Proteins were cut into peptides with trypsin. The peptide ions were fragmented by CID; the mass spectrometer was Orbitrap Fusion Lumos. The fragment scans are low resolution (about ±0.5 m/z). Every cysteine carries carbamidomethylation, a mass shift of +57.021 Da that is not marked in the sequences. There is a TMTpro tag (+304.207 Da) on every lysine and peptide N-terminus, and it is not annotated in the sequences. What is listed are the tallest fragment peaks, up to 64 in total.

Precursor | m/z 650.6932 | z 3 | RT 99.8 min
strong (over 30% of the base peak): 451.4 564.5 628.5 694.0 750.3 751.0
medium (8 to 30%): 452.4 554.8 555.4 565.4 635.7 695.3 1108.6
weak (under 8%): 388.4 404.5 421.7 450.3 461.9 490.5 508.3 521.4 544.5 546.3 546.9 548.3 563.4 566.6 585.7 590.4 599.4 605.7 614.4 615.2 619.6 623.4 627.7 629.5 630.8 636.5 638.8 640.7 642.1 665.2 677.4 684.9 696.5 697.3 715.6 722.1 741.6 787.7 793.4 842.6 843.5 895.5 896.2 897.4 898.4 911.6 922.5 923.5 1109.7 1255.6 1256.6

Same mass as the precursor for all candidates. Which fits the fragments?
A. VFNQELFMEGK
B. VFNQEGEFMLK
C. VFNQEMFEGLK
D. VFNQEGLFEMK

Final answer: B, VFNQEGEFMLK. Matches among the b and y ions: 6 for A, 11 for B, 8 for C and 5 for D.

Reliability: 0.99
Fragment annotation: 451.4 y1, 452.4 y1 M+1, 554.8 b7++, 564.5 y2, 565.4 y2 M+1, 628.5 b8++, 694.0 b9++, 695.3 y3, 696.5 y3 M+1, 750.3 b10++, 793.4 b4, 842.6 y4, 843.5 y4 M+1, 922.5 b5, 923.5 b5 M+1, 1108.6 b7, 1109.7 b7 M+1, 1255.6 b8, 1256.6 b8 M+1